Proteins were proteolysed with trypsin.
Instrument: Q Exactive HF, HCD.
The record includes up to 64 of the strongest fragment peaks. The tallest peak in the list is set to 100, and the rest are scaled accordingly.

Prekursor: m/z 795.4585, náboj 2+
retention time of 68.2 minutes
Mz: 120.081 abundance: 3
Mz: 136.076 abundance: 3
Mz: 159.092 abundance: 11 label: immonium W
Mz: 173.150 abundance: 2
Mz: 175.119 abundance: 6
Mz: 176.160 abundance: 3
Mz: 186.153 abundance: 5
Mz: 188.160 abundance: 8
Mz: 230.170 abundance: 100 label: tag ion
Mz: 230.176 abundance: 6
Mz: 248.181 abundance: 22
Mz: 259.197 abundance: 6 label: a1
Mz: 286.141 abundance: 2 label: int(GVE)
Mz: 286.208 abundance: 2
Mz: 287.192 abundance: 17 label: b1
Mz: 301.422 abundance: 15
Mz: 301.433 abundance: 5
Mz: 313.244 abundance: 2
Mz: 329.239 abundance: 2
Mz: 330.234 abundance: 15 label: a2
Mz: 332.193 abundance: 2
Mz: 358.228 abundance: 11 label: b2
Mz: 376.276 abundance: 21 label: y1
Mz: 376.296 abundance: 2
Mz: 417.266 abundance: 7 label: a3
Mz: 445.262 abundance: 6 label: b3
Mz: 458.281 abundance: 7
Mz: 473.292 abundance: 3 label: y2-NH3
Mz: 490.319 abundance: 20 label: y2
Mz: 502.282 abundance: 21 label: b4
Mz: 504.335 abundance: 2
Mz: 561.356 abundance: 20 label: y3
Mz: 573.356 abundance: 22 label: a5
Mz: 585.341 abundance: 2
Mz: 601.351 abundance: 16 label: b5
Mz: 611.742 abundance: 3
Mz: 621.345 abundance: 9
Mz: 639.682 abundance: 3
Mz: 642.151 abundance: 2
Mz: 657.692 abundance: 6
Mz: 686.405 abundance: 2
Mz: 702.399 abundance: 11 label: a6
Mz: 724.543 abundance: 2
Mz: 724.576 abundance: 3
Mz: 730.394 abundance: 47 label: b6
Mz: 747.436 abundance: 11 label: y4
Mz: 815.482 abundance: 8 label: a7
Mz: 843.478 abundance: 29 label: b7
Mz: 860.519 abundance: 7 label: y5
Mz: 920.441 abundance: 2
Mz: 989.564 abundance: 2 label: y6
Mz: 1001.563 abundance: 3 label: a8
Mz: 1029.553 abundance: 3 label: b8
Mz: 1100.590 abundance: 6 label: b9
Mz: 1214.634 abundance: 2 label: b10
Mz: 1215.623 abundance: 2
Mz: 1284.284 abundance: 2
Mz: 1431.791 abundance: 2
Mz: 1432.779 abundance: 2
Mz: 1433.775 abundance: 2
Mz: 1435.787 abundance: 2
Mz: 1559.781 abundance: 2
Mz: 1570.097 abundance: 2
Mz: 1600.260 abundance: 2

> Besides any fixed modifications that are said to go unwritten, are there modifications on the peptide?
Yes, it has a TMT 6/10/11-plex tag on the N-terminus and a TMT 6/10/11-plex tag on K11.

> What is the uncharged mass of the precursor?
The m/z less the proton mass (1.00728), all multiplied by 2, is 1588.902 Da.

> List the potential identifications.
[+229.1629]-GASGVELWANK[+229.1629]
Conf.: 99%

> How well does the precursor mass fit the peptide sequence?
Referenced to the computed m/z of 795.4562, the error is +2.9 ppm.

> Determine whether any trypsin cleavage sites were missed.
Zero missed sites.

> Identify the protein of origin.
Inositol polyphosphate 1-phosphatase (Inpp1, P49442), residues 356 to 366.

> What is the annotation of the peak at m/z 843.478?
The peak at m/z 843.478 comes from b7, that is, the first 7 residues (GASGVEL), charge 1+.